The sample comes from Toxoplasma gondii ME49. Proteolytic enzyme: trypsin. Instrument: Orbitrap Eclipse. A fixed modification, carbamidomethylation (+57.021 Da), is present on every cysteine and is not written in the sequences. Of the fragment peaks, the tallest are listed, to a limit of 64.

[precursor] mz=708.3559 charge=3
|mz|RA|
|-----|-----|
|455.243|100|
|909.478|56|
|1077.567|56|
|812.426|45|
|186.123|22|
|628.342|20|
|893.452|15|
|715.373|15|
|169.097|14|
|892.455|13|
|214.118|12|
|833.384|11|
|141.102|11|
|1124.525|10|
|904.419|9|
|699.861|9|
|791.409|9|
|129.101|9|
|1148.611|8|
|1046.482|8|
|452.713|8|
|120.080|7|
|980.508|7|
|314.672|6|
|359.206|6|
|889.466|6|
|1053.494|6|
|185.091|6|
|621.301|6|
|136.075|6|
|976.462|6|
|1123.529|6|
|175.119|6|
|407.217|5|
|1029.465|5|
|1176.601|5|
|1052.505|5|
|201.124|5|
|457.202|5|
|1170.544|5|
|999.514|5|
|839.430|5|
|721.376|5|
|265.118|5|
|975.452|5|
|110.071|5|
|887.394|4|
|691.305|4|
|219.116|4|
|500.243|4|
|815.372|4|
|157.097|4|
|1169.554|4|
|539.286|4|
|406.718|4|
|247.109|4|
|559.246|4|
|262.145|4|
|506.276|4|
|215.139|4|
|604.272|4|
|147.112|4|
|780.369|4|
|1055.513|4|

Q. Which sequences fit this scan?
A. NVDGAFTQAAAPAPPSPATPSR (very strong, 99%)

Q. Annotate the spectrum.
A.
120.08: imm. F
141.10: internal AP-CO
157.10: internal PS-CO
169.10: internal AP
175.12: y1
185.09: internal PS
186.12: a2
214.12: b2
314.67: y6^2+
359.21: y3
406.72: y8^2+
455.24: y9^2+
457.20: b5
539.29: y11^2+
604.27: b6
628.34: y6
715.37: y7
812.43: y8
815.37: b8-H2O
833.38: b8
887.39: b9-NH3
892.46: y9-NH3
893.45: y9-NH3 isotope
904.42: b9
909.48: y9
975.45: b10
980.51: y10
1029.47: b11-NH3
1046.48: b11
1077.57: y11
1148.61: y12

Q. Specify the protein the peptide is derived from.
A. SPFH domain / Band 7 family protein (TGME49_222210, S8GU03), residues 418 to 439.

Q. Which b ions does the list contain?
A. b2, b5, b6, b8, b9, b10 and b11.

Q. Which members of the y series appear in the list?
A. y1, y3, y6, y7, y8, y9, y10, y11 and y12.

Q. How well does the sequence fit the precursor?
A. The expected m/z is 708.3554, making the error +0.7 ppm.